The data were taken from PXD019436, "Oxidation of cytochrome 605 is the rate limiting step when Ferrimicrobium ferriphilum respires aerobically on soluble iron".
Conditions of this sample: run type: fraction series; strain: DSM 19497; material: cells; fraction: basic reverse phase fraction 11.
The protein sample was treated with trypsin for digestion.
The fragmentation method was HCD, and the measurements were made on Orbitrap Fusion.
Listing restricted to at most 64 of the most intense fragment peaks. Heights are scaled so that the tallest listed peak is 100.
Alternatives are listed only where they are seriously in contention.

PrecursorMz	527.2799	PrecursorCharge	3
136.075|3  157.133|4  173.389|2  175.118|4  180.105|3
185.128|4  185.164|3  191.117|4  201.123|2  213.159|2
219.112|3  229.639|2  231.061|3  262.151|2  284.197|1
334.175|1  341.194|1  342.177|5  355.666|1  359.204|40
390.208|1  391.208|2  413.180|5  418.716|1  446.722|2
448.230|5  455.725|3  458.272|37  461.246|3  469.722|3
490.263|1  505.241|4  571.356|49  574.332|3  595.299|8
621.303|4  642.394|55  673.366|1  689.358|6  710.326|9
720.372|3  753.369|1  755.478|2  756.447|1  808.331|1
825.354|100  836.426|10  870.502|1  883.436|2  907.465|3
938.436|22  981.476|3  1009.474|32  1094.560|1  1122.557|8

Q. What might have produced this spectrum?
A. RAYGFDDIAIVPSR
Estimated probability: 99%
Lower-ranked matches: n/a

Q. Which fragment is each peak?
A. 136.08 immonium Y, 157.13 int IA-CO, 175.12 y1, 180.11 y3(2+), 185.13 int IA, 185.16 int IV-CO, 213.16 int IV, 229.64 y4(2+), 231.06 int DD, 262.15 y2, 284.20 int AIV, 341.19 y3-H2O, 342.18 y3-NH3, 355.67 b6(2+), 359.20 y3, 391.21 b3, 413.18 b7(2+), 448.23 b4, 458.27 y4, 469.72 b8(2+), 505.24 b9(2+), 571.36 y5, 595.30 b5, 642.39 y6, 710.33 b6, 755.48 y7, 808.33 b7-NH3, 825.35 b7, 870.50 y8, 938.44 b8, 981.48 a9, 1009.47 b9, 1094.56 a10, 1122.56 b10

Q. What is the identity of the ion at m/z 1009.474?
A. It is b9 at m/z 1009.474: the first 9 residues (RAYGFDDIA), charge 1+.

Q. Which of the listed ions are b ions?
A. b3, b4, b5, b6, b7, b8, b9 and b10.